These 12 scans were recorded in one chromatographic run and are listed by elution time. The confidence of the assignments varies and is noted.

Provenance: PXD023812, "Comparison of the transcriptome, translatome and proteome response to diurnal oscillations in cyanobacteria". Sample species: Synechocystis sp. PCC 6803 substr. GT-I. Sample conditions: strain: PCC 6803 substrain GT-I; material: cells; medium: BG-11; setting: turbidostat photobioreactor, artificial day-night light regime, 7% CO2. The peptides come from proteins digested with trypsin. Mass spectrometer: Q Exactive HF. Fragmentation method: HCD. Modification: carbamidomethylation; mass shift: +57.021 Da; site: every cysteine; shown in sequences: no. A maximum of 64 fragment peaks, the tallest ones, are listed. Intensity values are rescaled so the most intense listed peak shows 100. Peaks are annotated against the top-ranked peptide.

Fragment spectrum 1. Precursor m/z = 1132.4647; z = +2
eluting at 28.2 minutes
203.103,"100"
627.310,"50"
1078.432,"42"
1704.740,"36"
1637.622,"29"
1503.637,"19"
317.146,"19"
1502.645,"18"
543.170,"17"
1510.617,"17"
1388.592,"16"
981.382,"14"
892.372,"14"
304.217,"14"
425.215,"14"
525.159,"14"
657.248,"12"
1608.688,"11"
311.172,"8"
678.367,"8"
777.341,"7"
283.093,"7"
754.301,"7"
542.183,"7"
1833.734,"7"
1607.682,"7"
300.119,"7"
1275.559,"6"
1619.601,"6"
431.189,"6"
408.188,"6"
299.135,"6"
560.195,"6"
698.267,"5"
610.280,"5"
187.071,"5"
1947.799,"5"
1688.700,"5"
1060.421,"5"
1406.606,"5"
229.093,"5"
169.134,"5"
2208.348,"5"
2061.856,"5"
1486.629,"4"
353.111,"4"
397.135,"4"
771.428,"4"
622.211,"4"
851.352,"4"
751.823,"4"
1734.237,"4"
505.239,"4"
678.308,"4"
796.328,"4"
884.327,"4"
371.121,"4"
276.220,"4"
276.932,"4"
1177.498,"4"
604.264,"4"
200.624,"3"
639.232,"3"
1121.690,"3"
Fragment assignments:
187.071: b2
203.103: y2
229.093: int(NN)
299.135: y3-H2O
300.119: y3-NH3
311.172: int(PVN)
317.146: y3
425.215: int(PVNN)
431.189: y4
542.183: b6-H2O
543.170: b6-NH3
560.195: b6
610.280: y6-NH3
627.310: y6
639.232: b7-H2O
657.248: b7
754.301: b8
851.352: b9
1607.682: y16
1608.688: y16 isotope
1619.601: b17-H2O
1637.622: b17
1704.740: y17
1833.734: b19
1947.799: b20
Sequences that fit:
#1 GEGDSNPPPPSGEDN(deam)GEPVNNPS | leaning
Neutral mass: 2262.915 Da

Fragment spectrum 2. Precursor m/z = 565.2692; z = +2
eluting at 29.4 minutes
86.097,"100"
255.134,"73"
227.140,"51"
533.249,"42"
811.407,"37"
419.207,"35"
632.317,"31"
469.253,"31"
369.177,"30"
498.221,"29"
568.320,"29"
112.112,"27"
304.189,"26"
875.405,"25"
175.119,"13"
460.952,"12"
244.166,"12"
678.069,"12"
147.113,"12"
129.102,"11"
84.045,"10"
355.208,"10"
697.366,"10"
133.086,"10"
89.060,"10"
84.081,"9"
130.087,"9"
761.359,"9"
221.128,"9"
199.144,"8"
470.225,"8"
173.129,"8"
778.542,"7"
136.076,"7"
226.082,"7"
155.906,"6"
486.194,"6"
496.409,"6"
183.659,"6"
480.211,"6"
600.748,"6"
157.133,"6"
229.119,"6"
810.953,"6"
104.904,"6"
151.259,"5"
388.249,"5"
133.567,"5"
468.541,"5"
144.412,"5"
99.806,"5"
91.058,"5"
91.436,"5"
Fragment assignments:
84.045: Imm-E-H2O
86.097: Imm-L/I
112.112: a1
175.119: y1
227.140: a2
229.119: int(EV)
255.134: b2
355.208: y3-CH4SO
369.177: b3
419.207: y3
469.253: y4-CH4SO
470.225: a4
480.211: b4-H2O
498.221: b4
533.249: y4
568.320: y5-CH4SO
632.317: y5
697.366: y6-CH4SO
761.359: y6
811.407: y7-CH4SO
875.405: y7
Sequences that fit:
#1 (+26)-LDNEVNPM(ox)R | fairly confident
Calculated mass: 1128.5234 Da
Precursor error: +0.4 ppm
Cleavages seen: 6 of 8
Neutral mass: 1128.524 Da
Order not fixed by the main ion series: L1-D2, P7-M8

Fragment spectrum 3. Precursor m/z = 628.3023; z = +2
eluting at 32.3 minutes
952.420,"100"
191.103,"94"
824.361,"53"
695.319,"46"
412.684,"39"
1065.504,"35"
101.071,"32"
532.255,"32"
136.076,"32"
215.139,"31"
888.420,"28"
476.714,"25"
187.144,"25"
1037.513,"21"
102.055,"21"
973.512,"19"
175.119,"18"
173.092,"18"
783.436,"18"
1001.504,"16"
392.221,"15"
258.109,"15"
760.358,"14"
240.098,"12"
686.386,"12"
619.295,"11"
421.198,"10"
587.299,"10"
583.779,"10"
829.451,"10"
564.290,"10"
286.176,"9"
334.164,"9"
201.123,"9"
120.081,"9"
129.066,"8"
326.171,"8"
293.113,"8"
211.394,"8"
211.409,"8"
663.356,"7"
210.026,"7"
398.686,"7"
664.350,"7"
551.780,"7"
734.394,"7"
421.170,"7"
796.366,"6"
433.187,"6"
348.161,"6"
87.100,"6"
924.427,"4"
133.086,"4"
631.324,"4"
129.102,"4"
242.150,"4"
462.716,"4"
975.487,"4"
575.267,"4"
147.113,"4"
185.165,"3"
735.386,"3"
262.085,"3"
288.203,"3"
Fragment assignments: none made
Sequences that fit: none found
Neutral mass: 1254.590 Da

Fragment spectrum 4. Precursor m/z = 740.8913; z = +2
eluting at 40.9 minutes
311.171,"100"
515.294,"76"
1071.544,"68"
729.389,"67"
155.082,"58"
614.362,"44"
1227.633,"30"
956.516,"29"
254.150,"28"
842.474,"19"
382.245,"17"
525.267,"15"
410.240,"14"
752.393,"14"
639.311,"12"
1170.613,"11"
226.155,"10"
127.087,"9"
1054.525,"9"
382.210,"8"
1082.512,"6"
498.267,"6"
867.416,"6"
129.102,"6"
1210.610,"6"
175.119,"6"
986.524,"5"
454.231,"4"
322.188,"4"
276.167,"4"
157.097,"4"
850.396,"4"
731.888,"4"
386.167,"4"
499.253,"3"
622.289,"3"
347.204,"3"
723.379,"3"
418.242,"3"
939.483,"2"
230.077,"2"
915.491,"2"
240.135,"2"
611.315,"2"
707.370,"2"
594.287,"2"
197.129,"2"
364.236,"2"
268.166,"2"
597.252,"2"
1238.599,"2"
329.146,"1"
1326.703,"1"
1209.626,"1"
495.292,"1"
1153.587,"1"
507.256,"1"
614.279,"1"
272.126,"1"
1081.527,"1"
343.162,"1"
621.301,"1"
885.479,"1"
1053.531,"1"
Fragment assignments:
127.087: a2
129.102: int(GV-CO)
155.082: b2
157.097: int(GV)
175.119: y1
197.129: int(VP)
226.155: a3
230.077: int(DN)
240.135: int(PAA)
254.150: b3
268.166: int(VPA)
272.126: int(GVD)
276.167: y2
311.171: b4
329.146: int(VDN)
343.162: int(DNI)
347.204: y3
382.245: a5
386.167: int(GVDN)
410.240: b5
418.242: y4
498.267: y5-NH3
507.256: b6-H2O
515.294: y5
525.267: b6
611.315: a7
614.362: y6
621.301: b7-H2O
622.289: b7-NH3
639.311: b7
729.389: y7
731.888: prec-H2O 2+
752.393: b8
842.474: y8
850.396: b9-NH3
867.416: b9
939.483: y9-NH3
956.516: y9
1053.531: y10-H2O
1054.525: y10-NH3
1071.544: y10
1153.587: y11-NH3
1170.613: y11
1209.626: y12-H2O
1210.610: y12-NH3
1227.633: y12
1326.703: y13
Sequences that fit:
#1 (+26)-AGVGVDNIDVPAATR | fairly confident
Calculated mass: 1479.7682 Da
Precursor error: -0.1 ppm
Cleavages seen: 13 of 14
Neutral mass: 1479.768 Da
Order not fixed by the main ion series: A1-G2

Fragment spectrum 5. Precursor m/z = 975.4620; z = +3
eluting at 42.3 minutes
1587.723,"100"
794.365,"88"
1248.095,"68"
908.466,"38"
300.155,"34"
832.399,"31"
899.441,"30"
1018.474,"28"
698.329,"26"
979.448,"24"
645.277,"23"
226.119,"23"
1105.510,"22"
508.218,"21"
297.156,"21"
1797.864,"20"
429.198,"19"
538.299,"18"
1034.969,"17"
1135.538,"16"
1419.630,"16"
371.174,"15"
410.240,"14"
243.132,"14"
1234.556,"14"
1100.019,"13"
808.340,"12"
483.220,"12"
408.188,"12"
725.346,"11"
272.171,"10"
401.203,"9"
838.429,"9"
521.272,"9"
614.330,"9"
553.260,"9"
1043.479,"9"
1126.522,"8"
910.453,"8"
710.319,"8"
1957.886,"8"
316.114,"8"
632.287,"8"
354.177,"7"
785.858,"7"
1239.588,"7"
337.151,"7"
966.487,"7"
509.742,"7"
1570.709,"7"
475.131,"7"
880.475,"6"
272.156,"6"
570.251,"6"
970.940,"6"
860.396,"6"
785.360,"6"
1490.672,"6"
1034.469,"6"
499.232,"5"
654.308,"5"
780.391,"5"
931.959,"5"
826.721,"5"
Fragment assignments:
226.119: int(PQ)
243.132: int(IE)
297.156: int(PQA)
300.155: b3
354.177: int(PAGQ)
371.174: int(CPI)
401.203: a4
410.240: int(PQAL)
429.198: b4
483.220: int(PAGQE)
499.232: int(LQCP)
508.218: y5
509.742: y9 2+
538.299: int(PQALQ)
553.260: y10 2+
570.251: int(PAGQES)
645.277: y6
654.308: b6
698.329: int(PQALQC)
710.319: y13 2+
725.346: b7
785.360: y15-H2O 2+
785.858: y15-NH3 2+
794.365: y15 2+
808.340: y7
838.429: b8
899.441: y17 2+
966.487: b9
970.940: y18-NH3 2+
979.448: y18 2+
1018.474: y9
1034.469: y19-H2O 2+
1034.969: y19-NH3 2+
1043.479: y19 2+
1100.019: y20 2+
1105.510: y10
1126.522: b10
1135.538: y21 2+
1234.556: y11
1239.588: y23-NH3 2+
1248.095: y23 2+
1419.630: y13
1490.672: y14
1587.723: y15
1797.864: y17
1957.886: y18
Sequences that fit:
#1 ADIEPQALQCPIPAGQESPLYHGCSGK picked at isotope +1 | confident
Elemental formula: C125H195N35O42S2
Calculated mass: 2922.3640 Da
Cleavages seen: 16 of 26
Neutral mass: 2923.364 Da (M+1 peak)
Order not fixed by the main ion series: A1-I3, P5-Q6, P11-I12, G15-Q16, P19-L20, G23-K27

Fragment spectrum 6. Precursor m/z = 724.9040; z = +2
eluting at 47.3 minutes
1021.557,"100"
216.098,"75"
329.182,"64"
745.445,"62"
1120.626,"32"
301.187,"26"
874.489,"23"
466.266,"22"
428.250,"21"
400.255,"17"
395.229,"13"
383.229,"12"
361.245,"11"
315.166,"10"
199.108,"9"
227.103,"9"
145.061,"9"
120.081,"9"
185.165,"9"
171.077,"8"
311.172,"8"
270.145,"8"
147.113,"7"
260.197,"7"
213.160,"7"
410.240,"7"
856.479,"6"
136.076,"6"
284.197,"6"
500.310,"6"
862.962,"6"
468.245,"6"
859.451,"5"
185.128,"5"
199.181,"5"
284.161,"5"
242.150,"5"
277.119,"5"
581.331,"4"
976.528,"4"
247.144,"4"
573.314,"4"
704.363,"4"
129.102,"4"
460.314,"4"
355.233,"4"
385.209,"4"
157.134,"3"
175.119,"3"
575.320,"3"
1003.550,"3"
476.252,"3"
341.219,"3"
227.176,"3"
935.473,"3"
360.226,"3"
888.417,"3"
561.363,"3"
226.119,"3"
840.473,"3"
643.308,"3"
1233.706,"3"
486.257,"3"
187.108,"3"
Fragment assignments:
120.081: Imm-F
129.102: y1-H2O
145.061: b2
147.113: y1
157.134: int(AL-CO)
185.128: int(AL)
185.165: int(LV-CO)
199.108: int(EP-CO)
213.160: int(LV)
216.098: b3
227.103: int(EP)
242.150: int(GAL)
247.144: int(VF)
260.197: y2
277.119: int(FE)
284.197: int(ALV)
301.187: a4
311.172: b4-H2O
329.182: b4
341.219: int(GALV)
360.226: int(LVF)
361.245: y3
385.209: int(PSTV)
400.255: a5
410.240: b5-H2O
428.250: b5
460.314: y4
486.257: int(PSTVT)
561.363: y5
575.320: b6
704.363: b7
745.445: y7
856.479: y8-H2O
874.489: y8
1003.550: y9-H2O
1021.557: y9
1120.626: y10
1233.706: y11
Sequences that fit:
#1 SGALVFEPSTVTIK | confident
Elemental formula: C66H109N15O21
Calculated mass: 1447.7922 Da
Precursor error: +0.8 ppm
Cleavages seen: 11 of 13
Neutral mass: 1447.793 Da
Order not fixed by the main ion series: S1-G2, P8-S9

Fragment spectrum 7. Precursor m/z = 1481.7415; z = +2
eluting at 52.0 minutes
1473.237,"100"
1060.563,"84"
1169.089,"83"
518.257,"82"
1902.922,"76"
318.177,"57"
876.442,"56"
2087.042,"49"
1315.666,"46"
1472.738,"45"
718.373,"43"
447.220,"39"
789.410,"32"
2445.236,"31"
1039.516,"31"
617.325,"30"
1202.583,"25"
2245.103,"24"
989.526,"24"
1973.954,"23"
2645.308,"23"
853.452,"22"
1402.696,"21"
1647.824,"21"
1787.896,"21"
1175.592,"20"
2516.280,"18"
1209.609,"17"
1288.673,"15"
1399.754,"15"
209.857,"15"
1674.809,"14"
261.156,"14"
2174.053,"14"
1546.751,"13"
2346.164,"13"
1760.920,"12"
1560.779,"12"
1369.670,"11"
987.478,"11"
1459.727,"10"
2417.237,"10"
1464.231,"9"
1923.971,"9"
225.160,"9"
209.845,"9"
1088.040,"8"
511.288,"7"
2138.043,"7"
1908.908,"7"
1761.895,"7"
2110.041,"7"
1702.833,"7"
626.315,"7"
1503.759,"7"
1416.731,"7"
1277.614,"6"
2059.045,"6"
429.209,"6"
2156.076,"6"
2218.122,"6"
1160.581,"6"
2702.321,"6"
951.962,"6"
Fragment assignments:
225.160: b2
261.156: y2
318.177: y3
429.209: y4-H2O
447.220: y4
511.288: b5
518.257: y5
617.325: y6
626.315: b6
718.373: y7
789.410: y8
853.452: b8
876.442: y9
951.962: b18 2+
987.478: b19 2+
989.526: y10
1039.516: b10
1060.563: y11
1160.581: y23-NH3 2+
1169.089: y23 2+
1175.592: y12
1202.583: b11
1288.673: y13
1315.666: b12
1369.670: y27 2+
1402.696: b13
1416.731: y14
1459.727: b14
1472.738: prec-H2O 2+
1473.237: prec-NH3 2+
1503.759: y15
1546.751: b15
1560.779: y16
1647.824: y17
1674.809: b16
1787.896: b17
1902.922: b18
1923.971: y19
1973.954: b19
2059.045: a20
2087.042: b20
2110.041: y21
2156.076: b21-H2O
2245.103: b22
2346.164: b23
2417.237: a24
2445.236: b24
2516.280: b25
2645.308: b26
2702.321: b27
Sequences that fit:
#1 (+26)-VVSQADARGEYLSGSQLDALSATVAEGNK | doubtful
Neutral mass: 2961.468 Da

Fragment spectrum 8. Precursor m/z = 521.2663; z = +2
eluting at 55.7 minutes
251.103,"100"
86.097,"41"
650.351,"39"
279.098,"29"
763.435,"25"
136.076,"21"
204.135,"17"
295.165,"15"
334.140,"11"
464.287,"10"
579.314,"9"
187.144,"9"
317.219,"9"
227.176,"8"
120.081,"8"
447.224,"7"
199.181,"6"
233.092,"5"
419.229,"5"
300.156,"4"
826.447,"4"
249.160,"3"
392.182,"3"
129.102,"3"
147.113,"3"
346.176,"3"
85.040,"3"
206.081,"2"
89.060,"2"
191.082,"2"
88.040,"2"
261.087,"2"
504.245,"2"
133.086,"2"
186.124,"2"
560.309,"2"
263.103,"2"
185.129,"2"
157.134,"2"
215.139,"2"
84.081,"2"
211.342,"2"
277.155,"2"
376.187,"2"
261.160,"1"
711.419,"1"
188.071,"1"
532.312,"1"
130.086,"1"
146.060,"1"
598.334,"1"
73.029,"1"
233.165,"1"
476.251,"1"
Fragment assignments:
84.081: Imm-K-NH3
86.097: Imm-L/I
88.040: a1
120.081: Imm-F
129.102: y1-H2O
130.086: y1-NH3
136.076: Imm-Y
147.113: y1
157.134: int(IA-CO)
185.129: int(IA)
186.124: y2-H2O
204.135: y2
233.165: int(FL-CO)
249.160: int(YI-CO)
251.103: a2
261.087: b2-H2O
261.160: int(FL)
263.103: int(DF)
277.155: int(YI)
279.098: b2
300.156: int(IAD)
317.219: y3
334.140: int(ADF)
376.187: int(DFL)
392.182: b3
447.224: int(IADF)
464.287: y4
579.314: y5
650.351: y6
763.435: y7
Sequences that fit:
#1 DYIADFLGK | confident
Elemental formula: C49H72N10O15
Calculated mass: 1040.5179 Da
Precursor error: +0.2 ppm
Cleavages seen: 7 of 8
Neutral mass: 1040.518 Da
Order not fixed by the main ion series: D1-Y2

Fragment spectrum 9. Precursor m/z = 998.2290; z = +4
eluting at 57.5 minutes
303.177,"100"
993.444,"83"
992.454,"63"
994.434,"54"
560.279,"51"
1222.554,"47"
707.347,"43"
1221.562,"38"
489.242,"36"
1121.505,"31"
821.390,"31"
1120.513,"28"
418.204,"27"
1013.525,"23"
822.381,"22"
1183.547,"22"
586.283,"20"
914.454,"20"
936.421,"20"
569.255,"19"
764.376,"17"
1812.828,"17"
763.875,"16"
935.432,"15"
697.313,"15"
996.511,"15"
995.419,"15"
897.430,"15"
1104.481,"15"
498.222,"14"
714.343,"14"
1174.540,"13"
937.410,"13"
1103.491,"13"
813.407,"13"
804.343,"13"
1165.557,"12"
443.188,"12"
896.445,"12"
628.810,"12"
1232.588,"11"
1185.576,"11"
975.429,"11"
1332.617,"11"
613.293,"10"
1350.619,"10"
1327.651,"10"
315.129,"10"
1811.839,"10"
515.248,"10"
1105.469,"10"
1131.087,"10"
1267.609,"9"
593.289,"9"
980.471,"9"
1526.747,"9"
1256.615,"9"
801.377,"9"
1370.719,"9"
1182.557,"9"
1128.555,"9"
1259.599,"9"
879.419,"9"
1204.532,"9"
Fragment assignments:
303.177: y2
315.129: int(ADQ)
418.204: y3
489.242: y4
498.222: b5-NH3
515.248: b5
560.279: y5
569.255: b6-NH3
586.283: b6
697.313: b7-NH3
707.347: y6
714.343: b7
801.377: b8
821.390: y7
896.445: b9-H2O
897.430: b9-NH3
914.454: b9
935.432: y8
975.429: y9-NH3
992.454: y9
1013.525: b10
1103.491: y10-NH3
1120.513: y10
1128.555: b11
1182.557: y20 2+
1185.576: b12
1204.532: y11-NH3
1221.562: y11
1256.615: b13
1267.609: y22 2+
1327.651: b14
1526.747: b16
1811.839: y16
1812.828: y16 isotope
Sequences that fit:
#1 ALTDNAQSLVN(deam)GAAQAVYNKFPYTTQTQGNNFAADQR picked at isotope +1 | doubtful
#2 ALTDNAQSLVN(deam)GAAQAVYN(deam)KFPYTTQTQGNNFAADQR | doubtful
#3 ALTDNAQSLVN(deam)GAAQAVYNKFPYTTQ(deam)TQGNNFAADQR | doubtful
Neutral mass: 3988.887 Da (M+1 peak)

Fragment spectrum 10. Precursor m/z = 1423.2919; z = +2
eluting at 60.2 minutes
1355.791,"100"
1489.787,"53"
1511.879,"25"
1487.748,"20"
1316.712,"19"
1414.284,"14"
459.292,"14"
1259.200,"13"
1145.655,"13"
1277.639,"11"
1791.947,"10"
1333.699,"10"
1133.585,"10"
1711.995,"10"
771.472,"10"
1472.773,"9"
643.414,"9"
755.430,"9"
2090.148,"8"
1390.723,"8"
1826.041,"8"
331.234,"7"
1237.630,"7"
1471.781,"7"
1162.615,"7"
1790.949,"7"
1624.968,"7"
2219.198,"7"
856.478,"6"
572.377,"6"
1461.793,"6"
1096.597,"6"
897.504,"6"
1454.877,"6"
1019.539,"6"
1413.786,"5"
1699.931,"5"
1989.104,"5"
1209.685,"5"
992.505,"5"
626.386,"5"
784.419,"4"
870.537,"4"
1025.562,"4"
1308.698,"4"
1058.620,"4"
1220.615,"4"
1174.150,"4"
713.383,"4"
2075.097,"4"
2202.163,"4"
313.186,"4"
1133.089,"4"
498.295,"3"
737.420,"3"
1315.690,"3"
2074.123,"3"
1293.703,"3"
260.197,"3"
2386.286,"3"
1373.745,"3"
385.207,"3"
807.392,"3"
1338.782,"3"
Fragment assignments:
260.197: y2
313.186: int(QAI)
331.234: y3
385.207: b4
459.292: y4
498.295: b5
572.377: y5
626.386: b6
643.414: y6
737.420: b7-H2O
755.430: b7
771.472: y7
856.478: b8
870.537: y8
1019.539: b9
1058.620: y10
1133.585: b10
1145.655: y11
1174.150: y22 2+
1220.615: b11
1259.200: y24 2+
1315.690: b12-H2O
1316.712: y25 2+
1333.699: b12
1355.791: y13
1390.723: b13
1413.786: prec-H2O 2+
1414.284: prec-NH3 2+
1461.793: a14
1471.781: b14-H2O
1472.773: b14-NH3
1489.787: b14
1511.879: y15
1624.968: y16
1699.931: b16
1711.995: y17
1826.041: y18
1989.104: y19
2074.123: b20
2090.148: y20
2202.163: b21
2219.198: y21
2386.286: b23
Sequences that fit:
#1 VLN(deam)GLKETYNSLGVPISSTVQAIQAIK picked at isotope +1 | fairly confident
Elemental formula: C127H214N32O41
Calculated mass: 2843.5644 Da
Cleavages seen: 22 of 26
Neutral mass: 2844.569 Da (M+1 peak)
Order not fixed by the main ion series: V1-L2, P15-I16, S18-T19, I26-K27

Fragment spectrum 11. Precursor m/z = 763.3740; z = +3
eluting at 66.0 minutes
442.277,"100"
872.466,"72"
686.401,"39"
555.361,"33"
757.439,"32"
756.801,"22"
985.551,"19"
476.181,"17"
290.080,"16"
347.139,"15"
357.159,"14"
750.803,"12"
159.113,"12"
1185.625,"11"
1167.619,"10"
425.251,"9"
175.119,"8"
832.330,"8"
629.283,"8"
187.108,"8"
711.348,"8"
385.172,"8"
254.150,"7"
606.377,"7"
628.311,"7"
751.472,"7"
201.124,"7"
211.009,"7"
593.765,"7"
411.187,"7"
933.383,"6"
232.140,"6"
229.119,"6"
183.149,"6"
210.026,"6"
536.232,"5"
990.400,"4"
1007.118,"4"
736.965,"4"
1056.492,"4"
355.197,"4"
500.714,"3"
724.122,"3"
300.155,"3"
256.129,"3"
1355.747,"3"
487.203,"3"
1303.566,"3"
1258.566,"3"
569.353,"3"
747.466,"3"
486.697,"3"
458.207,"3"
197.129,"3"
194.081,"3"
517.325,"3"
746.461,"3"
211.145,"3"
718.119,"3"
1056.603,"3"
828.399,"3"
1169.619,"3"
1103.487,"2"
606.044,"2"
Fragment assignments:
159.113: a2
175.119: y1
183.149: int(IP-CO)
187.108: b2
201.124: int(ID-CO)
211.145: int(IP)
229.119: int(ID)
232.140: y2
290.080: int(CE)
300.155: int(GIT(fo))
347.139: b3
357.159: int(PMQ)
425.251: y4-NH3
442.277: y4
458.207: int(PMQT)
476.181: b4
555.361: y5
628.311: int(PMQTGI)
686.401: y6
757.439: y7
832.330: b7
872.466: y8
933.383: b8
985.551: y9
990.400: b9
1103.487: b10
1167.619: y11-H2O
1185.625: y11
1303.566: b12
1355.747: y13
Sequences that fit:
#1 SVCEPMQTGIT(fo)AIDAMIPIGR | fairly confident
Elemental formula: C96H162N26O32S3
Calculated mass: 2287.1011 Da
Precursor error: -0.4 ppm
Cleavages seen: 15 of 20
Neutral mass: 2287.100 Da
Order not fixed by the main ion series: S1-V2, P5-Q7, T11-A12, P18-I19

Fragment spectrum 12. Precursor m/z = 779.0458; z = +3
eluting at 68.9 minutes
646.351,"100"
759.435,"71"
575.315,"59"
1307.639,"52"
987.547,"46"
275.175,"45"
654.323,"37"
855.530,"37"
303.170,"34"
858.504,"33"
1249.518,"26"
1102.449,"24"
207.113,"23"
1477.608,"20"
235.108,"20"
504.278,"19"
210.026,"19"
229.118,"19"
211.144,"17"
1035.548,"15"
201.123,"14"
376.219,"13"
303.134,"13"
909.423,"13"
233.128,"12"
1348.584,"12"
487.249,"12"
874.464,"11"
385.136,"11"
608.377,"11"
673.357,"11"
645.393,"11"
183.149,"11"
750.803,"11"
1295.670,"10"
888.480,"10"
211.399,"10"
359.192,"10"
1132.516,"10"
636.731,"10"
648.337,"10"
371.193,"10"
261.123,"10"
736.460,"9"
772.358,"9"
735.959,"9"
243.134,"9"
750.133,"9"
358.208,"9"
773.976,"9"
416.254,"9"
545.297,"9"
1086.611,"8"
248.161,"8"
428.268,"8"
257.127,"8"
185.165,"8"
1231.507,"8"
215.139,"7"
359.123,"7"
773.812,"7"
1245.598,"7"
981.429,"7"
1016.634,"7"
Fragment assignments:
201.123: int(VE-CO)
207.113: a2
229.118: int(VE)
235.108: b2
248.161: y2
358.208: y3-H2O
359.192: y3-NH3
376.219: y3
487.249: y4-NH3
504.278: y4
575.315: y5
646.351: y6
759.435: y7
858.504: y8
987.547: y9
1086.611: y10
1102.449: b10
1231.507: b11-H2O
1249.518: b11
1348.584: b12
Sequences that fit:
#1 AYN(deam)FSGFQEGFVEVLAAQQTK | leaning
#2 AYNFSGFQ(deam)EGFVEVLAAQQTK | doubtful
Same sequence; the site is what is uncertain.
Neutral mass: 2334.116 Da